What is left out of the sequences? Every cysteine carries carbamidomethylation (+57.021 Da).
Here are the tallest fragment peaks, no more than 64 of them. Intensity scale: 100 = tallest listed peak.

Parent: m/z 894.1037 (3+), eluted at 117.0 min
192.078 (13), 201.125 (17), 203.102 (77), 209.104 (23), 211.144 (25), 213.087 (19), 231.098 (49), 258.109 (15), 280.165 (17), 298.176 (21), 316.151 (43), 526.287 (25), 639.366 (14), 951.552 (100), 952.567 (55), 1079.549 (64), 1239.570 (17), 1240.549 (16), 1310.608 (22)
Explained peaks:
mz,ion
1079.549,y_8+
1239.570,y_9+
1310.608,y_10+
231.098,b_2+
213.087,b_2-H2O+
203.102,a_2+
280.165,int. PIS-H2O
298.176,int. PIS
316.151,int. SID
526.287,int. PISID
Interpretation: TEPISIDIWSDIACPWCYIGKR
Reliability: tentative
Precursor neutral mass: 2679.289 Da

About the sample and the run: Biological source: Microbacterium sp. Sample conditions: strain: HG3. The protease used was trypsin. MS/MS acquired on Q Exactive HF.